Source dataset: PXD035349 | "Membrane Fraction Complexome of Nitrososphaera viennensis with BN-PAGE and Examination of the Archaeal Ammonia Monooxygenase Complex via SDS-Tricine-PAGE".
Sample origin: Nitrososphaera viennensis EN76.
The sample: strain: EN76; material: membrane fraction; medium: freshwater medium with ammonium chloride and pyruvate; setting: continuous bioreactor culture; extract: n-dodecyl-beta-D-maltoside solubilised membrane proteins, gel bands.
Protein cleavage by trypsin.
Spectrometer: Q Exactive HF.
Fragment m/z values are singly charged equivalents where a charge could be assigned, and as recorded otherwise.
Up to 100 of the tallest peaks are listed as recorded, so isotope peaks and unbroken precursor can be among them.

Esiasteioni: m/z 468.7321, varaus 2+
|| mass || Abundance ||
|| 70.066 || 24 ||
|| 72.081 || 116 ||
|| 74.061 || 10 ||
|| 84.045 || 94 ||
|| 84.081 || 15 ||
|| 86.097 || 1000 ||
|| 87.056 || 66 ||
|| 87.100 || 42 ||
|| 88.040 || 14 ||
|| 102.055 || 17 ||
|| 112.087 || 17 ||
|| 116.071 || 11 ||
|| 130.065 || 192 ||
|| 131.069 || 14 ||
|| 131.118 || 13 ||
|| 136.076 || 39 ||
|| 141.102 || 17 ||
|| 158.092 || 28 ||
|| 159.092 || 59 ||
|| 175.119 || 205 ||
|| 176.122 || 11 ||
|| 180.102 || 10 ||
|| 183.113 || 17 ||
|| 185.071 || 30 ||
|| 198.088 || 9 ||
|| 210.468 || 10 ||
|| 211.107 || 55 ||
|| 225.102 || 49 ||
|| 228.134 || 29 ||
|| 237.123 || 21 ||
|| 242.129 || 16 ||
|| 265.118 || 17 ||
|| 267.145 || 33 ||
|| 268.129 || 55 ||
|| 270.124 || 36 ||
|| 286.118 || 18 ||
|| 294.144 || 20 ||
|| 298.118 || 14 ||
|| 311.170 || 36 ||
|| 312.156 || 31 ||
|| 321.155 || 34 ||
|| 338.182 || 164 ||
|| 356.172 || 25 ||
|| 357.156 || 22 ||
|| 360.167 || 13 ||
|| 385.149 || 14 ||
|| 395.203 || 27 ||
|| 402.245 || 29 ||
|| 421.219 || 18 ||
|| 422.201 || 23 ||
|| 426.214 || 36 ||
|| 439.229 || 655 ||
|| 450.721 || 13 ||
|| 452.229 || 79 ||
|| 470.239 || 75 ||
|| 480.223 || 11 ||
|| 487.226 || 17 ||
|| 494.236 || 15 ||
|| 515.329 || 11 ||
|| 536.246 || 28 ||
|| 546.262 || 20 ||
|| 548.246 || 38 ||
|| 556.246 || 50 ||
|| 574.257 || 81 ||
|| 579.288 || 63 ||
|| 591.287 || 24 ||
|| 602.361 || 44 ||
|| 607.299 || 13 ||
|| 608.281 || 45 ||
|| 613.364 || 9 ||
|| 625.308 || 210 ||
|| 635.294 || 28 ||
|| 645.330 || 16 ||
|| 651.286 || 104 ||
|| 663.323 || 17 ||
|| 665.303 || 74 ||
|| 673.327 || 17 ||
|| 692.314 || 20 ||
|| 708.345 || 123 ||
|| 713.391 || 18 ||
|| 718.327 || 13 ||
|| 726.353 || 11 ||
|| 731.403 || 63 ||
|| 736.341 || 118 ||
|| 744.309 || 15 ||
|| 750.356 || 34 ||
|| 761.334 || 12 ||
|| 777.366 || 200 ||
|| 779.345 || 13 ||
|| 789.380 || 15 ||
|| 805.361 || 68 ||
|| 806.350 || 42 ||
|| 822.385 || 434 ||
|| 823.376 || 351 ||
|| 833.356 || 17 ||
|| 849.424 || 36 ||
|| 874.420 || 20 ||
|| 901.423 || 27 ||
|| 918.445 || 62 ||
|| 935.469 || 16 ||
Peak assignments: y1 +R (175.119); y2 +Y (338.182); y3 +T (439.229); y4 +W (625.308); y5 +T (726.353); y6 +N(-17.03) (823.376); b2 +LN(-17.03) (211.107); b3 +T (312.156); y1-NH3 (158.092); y2-NH3 (321.155); y3-H2O (421.219); y3-NH3 (422.201); y4-H2O (607.299); y4-NH3 (608.281); y5-H2O (708.345); y6-H2O (805.361); y6-NH3 (806.350); b3-H2O (294.144); b4-H2O (480.223); a2 (183.113); int. TY-CO (237.123); int. TY (265.118); int. N(-17.03)TW (385.149); T immonium (74.061); L/I immonium (86.097); R-NH3 immonium (112.087); Y immonium (136.076); W immonium (159.092); L/I immonium isotope (87.100); y1 isotope (176.122)
Candidates:
  LN(-17.03)TWTYR: moderate
Neutral mass: 935.450 Da